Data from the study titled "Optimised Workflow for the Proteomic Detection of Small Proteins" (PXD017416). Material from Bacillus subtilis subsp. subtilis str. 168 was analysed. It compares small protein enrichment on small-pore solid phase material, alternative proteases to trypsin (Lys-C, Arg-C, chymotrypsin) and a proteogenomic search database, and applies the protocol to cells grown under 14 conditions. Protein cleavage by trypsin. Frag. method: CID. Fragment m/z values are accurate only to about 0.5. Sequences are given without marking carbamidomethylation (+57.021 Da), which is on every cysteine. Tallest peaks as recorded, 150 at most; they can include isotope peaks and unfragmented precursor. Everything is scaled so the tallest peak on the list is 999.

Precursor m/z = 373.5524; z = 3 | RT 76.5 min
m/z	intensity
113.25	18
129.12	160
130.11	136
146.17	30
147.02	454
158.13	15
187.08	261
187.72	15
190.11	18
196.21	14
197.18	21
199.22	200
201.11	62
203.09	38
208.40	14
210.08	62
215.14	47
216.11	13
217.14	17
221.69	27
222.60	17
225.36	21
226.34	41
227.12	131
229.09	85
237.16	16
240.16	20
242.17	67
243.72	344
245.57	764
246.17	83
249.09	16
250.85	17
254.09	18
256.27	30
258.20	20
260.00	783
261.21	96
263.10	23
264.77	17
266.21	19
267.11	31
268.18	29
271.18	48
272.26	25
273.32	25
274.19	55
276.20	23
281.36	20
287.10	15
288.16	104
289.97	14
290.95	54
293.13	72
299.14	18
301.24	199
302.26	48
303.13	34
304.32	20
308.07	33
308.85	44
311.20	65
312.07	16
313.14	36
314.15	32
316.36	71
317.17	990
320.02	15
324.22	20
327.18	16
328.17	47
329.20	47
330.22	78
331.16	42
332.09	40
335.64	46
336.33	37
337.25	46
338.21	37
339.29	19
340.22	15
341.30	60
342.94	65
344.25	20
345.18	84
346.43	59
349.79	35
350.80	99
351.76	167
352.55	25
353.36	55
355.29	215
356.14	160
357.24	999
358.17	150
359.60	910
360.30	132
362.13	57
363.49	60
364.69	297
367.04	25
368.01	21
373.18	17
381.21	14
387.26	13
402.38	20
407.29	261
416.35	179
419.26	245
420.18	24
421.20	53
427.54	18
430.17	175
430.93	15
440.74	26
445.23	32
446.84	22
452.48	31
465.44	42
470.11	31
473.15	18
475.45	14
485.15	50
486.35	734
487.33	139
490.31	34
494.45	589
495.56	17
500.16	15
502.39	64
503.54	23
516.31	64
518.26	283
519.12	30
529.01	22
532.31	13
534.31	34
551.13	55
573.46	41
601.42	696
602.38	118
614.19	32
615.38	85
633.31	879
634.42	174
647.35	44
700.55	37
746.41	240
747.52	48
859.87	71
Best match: MRMVDIIIK, very high, 99%
Mods: none
Calculated monoisotopic mass: 1117.6352 Da
Precursor error: +0.2 ppm
Intensity explained: 47%
Bonds covered: 8 of 8
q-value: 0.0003
Source protein: Pyrimidine-nucleoside phosphorylase (pdp, P39142)
Residues: 1-9
Protein's organism: Bacillus subtilis
Neutral mass: 1117.635 Da
Residues the ladder does not order: none
Interpreted peaks:
129.12 y1-H2O
147.02 y1
243.72 y4++
288.16 b2
301.24 y5++
317.17 b5++
350.80 y6++
355.29 y3-H2O
364.69 b6-H2O++
407.29 y7-H2O++
416.35 y7++
419.26 b3
420.18 b3 isotope
430.17 b7++
486.35 y4
487.33 y4 isotope
494.45 y8++
518.26 b4
519.12 b4 isotope
601.42 y5
602.38 y5 isotope
633.31 b5
634.42 b5 isotope
700.55 y6
746.41 b6
747.52 b6 isotope